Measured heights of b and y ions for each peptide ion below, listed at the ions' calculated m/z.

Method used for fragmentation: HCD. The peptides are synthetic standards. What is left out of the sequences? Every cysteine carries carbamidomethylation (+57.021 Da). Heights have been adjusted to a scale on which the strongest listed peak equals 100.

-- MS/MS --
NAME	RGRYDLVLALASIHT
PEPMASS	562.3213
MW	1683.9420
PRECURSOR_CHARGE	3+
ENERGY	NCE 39
peak_mz	intensity	annotation
120.0655	2	y1
185.6191	4	b3++
257.1244	49	y2
267.1508	1	b4++
324.6642	90	b5++
381.2063	13	b6++
430.7405	19	b7++
457.2405	2	y4
487.2825	39	b8++
522.8011	100	b9++
528.2776	2	y5
579.3431	79	b10++
614.8617	73	b11++
641.3617	2	y6
648.3212	6	b5
658.3777	66	b12++
712.3988	1	y7
714.9197	5	b13++
860.4737	1	b7
973.5578	1	b8
1044.5948	3	b9

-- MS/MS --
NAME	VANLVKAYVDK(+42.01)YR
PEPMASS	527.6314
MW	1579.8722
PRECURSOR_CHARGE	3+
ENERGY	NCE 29
peak_mz	intensity	annotation
171.1128	25	b2
175.1190	2	y1
285.1557	11	b3
312.1610	1	y4++
338.1823	5	y2
361.6952	2	y5++
398.2398	7	b4
497.3082	2	b5
508.2878	14	y3
542.7929	25	y8++
592.3271	26	y9++
623.3148	32	y4
648.8691	16	y10++
696.4403	5	b7
705.8906	100	y11++
722.3832	18	y5
741.4092	72	y12++
859.5036	7	b8
885.4465	20	y6
956.4836	37	y7
1084.5786	23	y8
1183.6470	6	y9

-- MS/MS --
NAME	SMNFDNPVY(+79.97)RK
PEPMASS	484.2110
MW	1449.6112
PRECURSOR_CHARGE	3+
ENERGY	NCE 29
peak_mz	intensity	annotation
147.1128	49	y1
219.0798	22	b2
371.6860	34	y5++
428.7075	32	y6++
486.2209	21	y7++
546.2436	24	y3
559.7551	45	y8++
616.7766	100	y9++
645.3120	6	y4
682.2969	7	y10++
742.3647	64	y5
856.4077	23	y6
971.4346	29	y7

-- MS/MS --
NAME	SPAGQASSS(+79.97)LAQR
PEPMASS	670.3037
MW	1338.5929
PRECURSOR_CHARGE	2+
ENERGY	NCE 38
peak_mz	intensity	annotation
175.1190	100	y1
185.0921	59	b2
256.1292	30	b3
313.1506	63	b4
374.2146	13	y3
441.2092	7	b5
487.2987	15	y4
686.3104	10	b8
899.3983	8	y8

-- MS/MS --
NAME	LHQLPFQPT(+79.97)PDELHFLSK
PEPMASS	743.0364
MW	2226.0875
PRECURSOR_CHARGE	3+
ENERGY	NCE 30
peak_mz	intensity	annotation
147.1128	13	y1
234.1448	21	y2
251.1503	100	b2
295.1765	16	b5++
347.2289	12	y3
368.7107	6	b6++
379.2088	80	b3
432.7400	11	b7++
492.2929	85	b4
494.2973	20	y4
543.2849	69	y9++
589.3456	8	b5
631.3562	19	y5
682.3183	58	y11++
736.4141	35	b6
744.4403	11	y6
864.4727	78	b7
868.4082	24	y14++
873.4828	12	y7
988.5098	10	y8
1085.5626	60	y9
1363.6294	19	y11

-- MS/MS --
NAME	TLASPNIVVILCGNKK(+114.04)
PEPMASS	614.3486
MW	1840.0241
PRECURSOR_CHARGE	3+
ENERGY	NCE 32
peak_mz	intensity	annotation
215.1390	83	b2
261.1557	26	y1
286.1761	12	b3
373.2082	7	b4
389.2507	18	y2
417.2185	9	y6++
503.2936	9	y3
560.3151	48	y4
584.3038	17	b6
629.3710	4	y10++
697.3879	26	b7
720.3458	100	y5
734.9189	34	y12++
778.4349	20	y13++
796.4564	19	b8
813.9534	12	y14++
833.4298	96	y6
895.5247	13	b9
946.5139	69	y7
1008.6088	6	b10
1045.5823	71	y8
1144.6506	55	y9
1257.7347	6	y10
1371.7777	4	y11
1468.8304	4	y12